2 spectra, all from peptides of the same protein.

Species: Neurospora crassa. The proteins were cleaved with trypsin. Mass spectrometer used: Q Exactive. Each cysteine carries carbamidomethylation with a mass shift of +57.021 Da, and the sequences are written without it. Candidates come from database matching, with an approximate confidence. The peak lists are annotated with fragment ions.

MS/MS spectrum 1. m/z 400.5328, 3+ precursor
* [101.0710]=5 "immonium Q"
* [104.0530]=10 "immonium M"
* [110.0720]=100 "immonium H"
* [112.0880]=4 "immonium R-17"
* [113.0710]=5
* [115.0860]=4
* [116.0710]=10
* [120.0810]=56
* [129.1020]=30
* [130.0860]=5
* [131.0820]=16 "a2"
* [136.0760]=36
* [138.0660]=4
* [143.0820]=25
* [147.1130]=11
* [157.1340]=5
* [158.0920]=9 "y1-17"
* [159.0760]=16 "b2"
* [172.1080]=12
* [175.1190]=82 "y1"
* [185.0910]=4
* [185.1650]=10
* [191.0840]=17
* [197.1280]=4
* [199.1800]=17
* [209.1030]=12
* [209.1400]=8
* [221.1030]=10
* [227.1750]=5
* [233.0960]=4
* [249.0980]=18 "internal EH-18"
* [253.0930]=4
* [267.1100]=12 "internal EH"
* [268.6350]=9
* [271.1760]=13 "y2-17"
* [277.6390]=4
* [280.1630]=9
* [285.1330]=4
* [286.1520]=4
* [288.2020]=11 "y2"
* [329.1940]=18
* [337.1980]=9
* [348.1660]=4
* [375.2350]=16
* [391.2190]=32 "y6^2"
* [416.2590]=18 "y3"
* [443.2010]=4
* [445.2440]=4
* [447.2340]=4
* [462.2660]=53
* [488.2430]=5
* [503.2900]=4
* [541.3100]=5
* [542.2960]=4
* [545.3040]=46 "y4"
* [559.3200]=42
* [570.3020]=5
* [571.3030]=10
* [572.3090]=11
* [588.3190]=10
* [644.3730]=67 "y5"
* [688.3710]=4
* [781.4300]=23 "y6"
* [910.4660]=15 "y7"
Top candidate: ASMEHVEQIR [confident, 99%]

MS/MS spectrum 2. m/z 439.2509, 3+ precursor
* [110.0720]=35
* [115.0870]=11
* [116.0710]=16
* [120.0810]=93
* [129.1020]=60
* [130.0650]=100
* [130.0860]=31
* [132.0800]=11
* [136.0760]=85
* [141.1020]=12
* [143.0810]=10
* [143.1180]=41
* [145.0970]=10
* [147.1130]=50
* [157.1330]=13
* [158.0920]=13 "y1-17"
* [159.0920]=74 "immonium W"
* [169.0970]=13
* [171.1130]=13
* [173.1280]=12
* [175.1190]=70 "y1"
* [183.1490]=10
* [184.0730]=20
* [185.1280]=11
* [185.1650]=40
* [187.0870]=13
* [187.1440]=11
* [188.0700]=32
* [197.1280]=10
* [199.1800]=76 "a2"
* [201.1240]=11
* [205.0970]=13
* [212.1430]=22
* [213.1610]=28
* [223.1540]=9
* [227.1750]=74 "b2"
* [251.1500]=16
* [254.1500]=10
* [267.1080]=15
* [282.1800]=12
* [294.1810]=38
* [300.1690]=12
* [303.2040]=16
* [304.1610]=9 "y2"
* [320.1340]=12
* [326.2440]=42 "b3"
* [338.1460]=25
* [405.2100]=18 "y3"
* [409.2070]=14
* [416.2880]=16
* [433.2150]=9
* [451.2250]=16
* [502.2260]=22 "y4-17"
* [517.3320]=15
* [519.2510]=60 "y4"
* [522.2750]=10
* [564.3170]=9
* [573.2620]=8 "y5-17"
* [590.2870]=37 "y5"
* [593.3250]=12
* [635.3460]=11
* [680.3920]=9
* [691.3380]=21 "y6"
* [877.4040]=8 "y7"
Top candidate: IIVLWTANTER [confident, 99%]

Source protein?
inositol-3-phosphate synthase (inl, Q1K6Y9).

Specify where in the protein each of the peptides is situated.
ASMEHVEQIR (221-230), IIVLWTANTER (245-255).

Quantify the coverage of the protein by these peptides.
21 out of 537 residues (4%).